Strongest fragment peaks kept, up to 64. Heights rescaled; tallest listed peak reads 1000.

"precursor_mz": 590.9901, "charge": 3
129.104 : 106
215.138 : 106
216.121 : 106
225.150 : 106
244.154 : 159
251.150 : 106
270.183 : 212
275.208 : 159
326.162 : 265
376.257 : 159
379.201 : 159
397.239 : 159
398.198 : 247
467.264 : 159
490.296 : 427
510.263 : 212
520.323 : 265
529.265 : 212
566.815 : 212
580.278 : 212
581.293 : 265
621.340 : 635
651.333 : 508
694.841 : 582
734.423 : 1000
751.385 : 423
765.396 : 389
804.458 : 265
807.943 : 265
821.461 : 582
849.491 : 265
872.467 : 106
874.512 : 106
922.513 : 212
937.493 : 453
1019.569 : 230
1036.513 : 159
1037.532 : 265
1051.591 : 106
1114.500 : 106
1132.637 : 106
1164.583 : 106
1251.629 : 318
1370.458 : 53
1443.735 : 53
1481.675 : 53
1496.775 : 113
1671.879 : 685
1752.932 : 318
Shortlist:
  VGLLHSQNTSLMNTKK (99%)
Molecular formula: C75H131N23O24S
Monoisotopic mass: 1769.9458 Da
Share of listed intensity explained: 56%
Measured neutral mass: 1769.948 Da
Order taken from the database: Q7-N8
Fragment annotation:
- 734.423: y6
- 1671.879: y15
- 621.340: y5
- 694.841: y12(2+)
- 821.461: y7
- 490.296: y4
- 751.385: y13(2+)
- 1251.629: y11
- 520.323: b5
- 807.943: y14(2+)
- 1037.532: b10
- 270.183: b3
- 510.263: b10-H2O(2+)
- 566.815: b11-H2O(2+)
- 922.513: y8
- 275.208: y2
- 376.257: y3
- 1496.775: b14
- 129.104: a2
- 251.150: internal-LH
- 1164.583: y10

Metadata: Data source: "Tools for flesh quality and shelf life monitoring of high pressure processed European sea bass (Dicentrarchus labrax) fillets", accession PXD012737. The sample material stems from Dicentrarchus labrax. The protein sample was treated with trypsin for digestion. MS/MS acquired on TripleTOF 5600.